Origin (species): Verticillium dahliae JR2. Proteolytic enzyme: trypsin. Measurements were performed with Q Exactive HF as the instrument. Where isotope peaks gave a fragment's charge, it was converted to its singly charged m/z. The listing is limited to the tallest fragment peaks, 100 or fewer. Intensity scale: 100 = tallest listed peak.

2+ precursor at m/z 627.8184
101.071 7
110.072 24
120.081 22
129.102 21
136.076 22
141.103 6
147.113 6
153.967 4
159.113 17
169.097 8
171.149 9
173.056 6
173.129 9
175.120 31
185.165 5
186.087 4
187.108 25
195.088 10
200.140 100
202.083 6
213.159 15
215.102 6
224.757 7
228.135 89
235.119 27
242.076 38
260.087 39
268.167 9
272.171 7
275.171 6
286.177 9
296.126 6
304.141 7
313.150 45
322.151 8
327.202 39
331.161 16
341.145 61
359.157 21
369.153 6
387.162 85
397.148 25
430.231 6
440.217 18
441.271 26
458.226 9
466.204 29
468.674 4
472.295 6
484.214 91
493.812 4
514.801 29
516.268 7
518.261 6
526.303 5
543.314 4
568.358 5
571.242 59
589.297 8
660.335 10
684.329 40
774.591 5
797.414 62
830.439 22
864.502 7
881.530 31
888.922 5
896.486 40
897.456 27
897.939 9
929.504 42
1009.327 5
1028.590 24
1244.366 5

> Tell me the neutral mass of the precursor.
1253.622 Da, calculated as (m/z − 1.00728) × 2.

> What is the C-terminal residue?
Serine, S.

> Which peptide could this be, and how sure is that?
1. GDSVVLISPHGSS (99%)

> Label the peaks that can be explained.
y5 (484.214); y4 (387.162); y8 (797.414); b4-H2O (341.145); y6 (571.242); y7 (684.329); y9 (896.486); b3 (260.087); b3-H2O (242.076); y5-H2O (466.204); int PH (235.119); int SV (187.108); imm H (110.072); b4 (359.157); b5-H2O (440.217); int SV-CO (159.113); a4 (331.161); int VL (213.159); int HG (195.088); int SVV (286.177); b5 (458.226); int SVV-H2O (268.167); int SV-H2O (169.097); int SPH (322.151); int SPH-H2O (304.141); a5 (430.231); y4-H2O (369.153); b2 (173.056); int VL-CO (185.165)

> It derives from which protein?
LSM complex subunit LSM3 (LSM3, A0A2J8FDY3), residues 84 to 96.

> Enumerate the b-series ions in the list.
b2, b3, b4 and b5.